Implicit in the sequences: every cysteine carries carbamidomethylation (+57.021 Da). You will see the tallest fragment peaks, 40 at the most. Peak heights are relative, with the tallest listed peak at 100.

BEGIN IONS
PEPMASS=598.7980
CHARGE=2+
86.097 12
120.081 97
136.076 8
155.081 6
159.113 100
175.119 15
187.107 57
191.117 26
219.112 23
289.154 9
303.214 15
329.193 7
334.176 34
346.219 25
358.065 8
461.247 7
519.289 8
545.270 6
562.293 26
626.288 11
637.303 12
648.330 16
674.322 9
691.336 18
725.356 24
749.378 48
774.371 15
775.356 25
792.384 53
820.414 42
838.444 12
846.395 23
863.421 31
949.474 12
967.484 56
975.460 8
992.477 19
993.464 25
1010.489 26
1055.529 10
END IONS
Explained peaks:
175.119  y1
346.219  y2
461.247  y3
562.293  y4
691.336  y5
792.384  y6
863.421  y7
1010.489  y8
187.107  b2
334.176  b3
329.193  y2-17
545.270  y4-17
774.371  y6-18
775.356  y6-17
846.395  y7-17
992.477  y8-18
993.464  y8-17
159.113  a2
191.117  internal FA-28
219.112  internal FA
120.081  Imm-F
Peptide: SVFATETDK[Carbamyl]R [0.90]
Calculated mass: 1195.5833 Da
Share of listed intensity explained: 67%
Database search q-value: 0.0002
Neutral mass: 1195.581 Da

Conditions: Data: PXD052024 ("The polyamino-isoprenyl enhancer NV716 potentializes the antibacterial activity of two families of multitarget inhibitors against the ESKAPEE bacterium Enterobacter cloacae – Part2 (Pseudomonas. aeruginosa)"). The sample originates from Pseudomonas aeruginosa BWHPSA046. Protein cleavage by trypsin. The instrument was Q Exactive Plus. Fragments with a clear isotope pattern were recalculated as singly charged ions.